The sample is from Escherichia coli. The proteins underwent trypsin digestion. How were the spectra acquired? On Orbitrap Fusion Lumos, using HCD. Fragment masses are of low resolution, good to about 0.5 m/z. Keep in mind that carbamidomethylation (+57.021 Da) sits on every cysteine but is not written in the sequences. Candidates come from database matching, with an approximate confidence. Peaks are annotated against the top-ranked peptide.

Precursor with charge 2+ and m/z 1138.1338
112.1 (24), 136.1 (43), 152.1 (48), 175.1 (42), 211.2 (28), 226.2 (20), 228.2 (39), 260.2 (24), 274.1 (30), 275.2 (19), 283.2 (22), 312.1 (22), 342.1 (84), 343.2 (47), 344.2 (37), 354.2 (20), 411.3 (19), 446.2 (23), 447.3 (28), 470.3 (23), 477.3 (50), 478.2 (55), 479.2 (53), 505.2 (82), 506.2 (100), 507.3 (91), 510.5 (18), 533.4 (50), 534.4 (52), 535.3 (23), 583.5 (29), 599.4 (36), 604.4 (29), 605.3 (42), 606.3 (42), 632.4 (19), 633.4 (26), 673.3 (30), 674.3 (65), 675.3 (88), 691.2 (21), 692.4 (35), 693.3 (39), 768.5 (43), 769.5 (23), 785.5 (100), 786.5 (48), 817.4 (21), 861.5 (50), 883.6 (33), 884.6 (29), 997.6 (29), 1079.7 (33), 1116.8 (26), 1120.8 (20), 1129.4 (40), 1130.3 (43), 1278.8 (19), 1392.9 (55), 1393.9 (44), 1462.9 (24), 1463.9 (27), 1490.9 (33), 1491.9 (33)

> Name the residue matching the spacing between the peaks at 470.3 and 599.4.
The gap comes to 129.1. The residue that fits is glutamate (E), residue mass 129.0.

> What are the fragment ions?
175.1 y1
785.5 y7
997.6 y9
1392.9 y13
228.2 b2
470.3 b4
599.4 b5
883.6 b8
583.5 b11²⁺
1278.8 b12
1490.9 b14
211.2 b2-NH3
1462.9 a14
1129.4 prec-H2O²⁺
786.5 y7+i
1393.9 y13+i
1491.9 b14+i

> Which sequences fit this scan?
ARLEEGLNPNAILVPQQGVTR
Probability correct: 99%

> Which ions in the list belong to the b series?
b2, b4, b5, b8, b11, b12 and b14.